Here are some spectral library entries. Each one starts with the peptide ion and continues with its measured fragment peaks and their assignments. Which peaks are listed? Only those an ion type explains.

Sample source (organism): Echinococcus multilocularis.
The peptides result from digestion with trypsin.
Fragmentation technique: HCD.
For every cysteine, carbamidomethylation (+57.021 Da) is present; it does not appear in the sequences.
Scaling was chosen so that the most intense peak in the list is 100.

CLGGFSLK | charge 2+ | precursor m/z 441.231
1) 84.081=16% (Imm-K-17)
2) 86.097=100% (Imm-L/I)
3) 120.081=18% (Imm-F)
4) 129.103=16% (y1-18)
5) 130.087=12% (y1-17)
6) 133.043=27% (a1)
7) 147.113=18% (y1)
8) 246.127=75% (a2)
9) 260.197=8% (y2)
10) 331.141=11% (b3)
11) 347.229=9% (y3)
12) 608.341=25% (y6)
Estimated confidence: confident, 99%

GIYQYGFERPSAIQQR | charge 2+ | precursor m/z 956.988
1) 136.076=100% (Imm-Y)
2) 143.118=21% (a2)
3) 158.093=12% (y1-17)
4) 171.113=11% (b2)
5) 175.119=57% (y1)
6) 264.135=6% (internal YQ-28)
7) 286.152=12% (y2-17)
8) 292.129=55% (internal YQ)
9) 303.178=6% (y2)
10) 334.176=20% (b3)
11) 414.209=7% (y3-17)
12) 431.236=12% (y3)
13) 445.209=6% (b4-17)
14) 462.236=8% (b4)
15) 478.274=32% (y8^2+)
16) 597.304=7% (a5)
17) 625.308=6% (b5)
18) 644.833=7% (y11^2+)
19) 726.374=9% (y12^2+)
20) 781.435=5% (y7-18)
21) 782.421=11% (y7-17)
22) 799.443=69% (y7)
23) 863.418=6% (y14-17^2+)
24) 871.930=6% (y14^2+)
25) 872.439=8% (y14^2+ M+1)
26) 938.508=18% (y8-17)
27) 947.979=18% (prec-18^2+)
28) 948.478=29% (prec-17^2+)
29) 1067.562=10% (y9-17)
30) 1086.540=6% (a9)
31) 1114.538=23% (b9)
32) 1214.624=12% (y10-17)
33) 1271.647=48% (y11-17)
34) 1369.657=8% (b12)
35) 1434.706=31% (y12-17)
36) 1454.741=6% (a13)
37) 1482.727=7% (b13)
38) 1562.787=8% (y13-17)
39) 1610.810=9% (b14)
40) 1710.856=10% (a15)
41) 1738.871=9% (b15)
Estimated confidence: confident, 99%

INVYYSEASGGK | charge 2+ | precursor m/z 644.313
1) 102.055=7% (Imm-E)
2) 129.103=23% (y1-18)
3) 130.087=6% (y1-17)
4) 136.076=27% (Imm-Y)
5) 147.113=6% (y1)
6) 186.124=12% (y2-18)
7) 200.140=8% (a2)
8) 204.135=5% (y2)
9) 211.108=19% (b2-17)
10) 214.118=5% (internal NV)
11) 228.134=100% (b2)
12) 261.156=14% (y3)
13) 327.202=23% (b3)
14) 348.188=21% (y4)
15) 419.226=14% (y5)
16) 548.269=6% (y6)
17) 635.297=29% (y7)
18) 636.310=5% (b5-17)
19) 798.362=44% (y8)
20) 961.427=45% (y9)
21) 1060.495=17% (y10)
22) 1174.547=6% (y11)
Estimated confidence: confident, 99%

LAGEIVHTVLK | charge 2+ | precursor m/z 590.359
1) 84.082=72% (Imm-K-17)
2) 86.097=82% (Imm-L/I)
3) 101.108=8% (Imm-K)
4) 102.055=5% (Imm-E)
5) 110.072=20% (Imm-H)
6) 129.102=100% (y1-18)
7) 130.087=9% (y1-17)
8) 147.113=15% (y1)
9) 157.133=37% (a2)
10) 185.129=22% (b2)
11) 242.150=9% (b3)
12) 258.109=8% (internal AGE)
13) 260.197=6% (y2)
14) 300.155=5% (internal GEI)
15) 338.181=7% (internal VHT)
16) 371.192=12% (b4)
17) 460.314=8% (y4)
18) 498.297=5% (y9^2+)
19) 533.818=10% (y10^2+)
20) 597.373=14% (y5)
21) 696.437=18% (y6)
22) 809.520=7% (y7)
23) 995.586=13% (y9)
24) 1066.630=5% (y10)
Estimated confidence: confident, 99%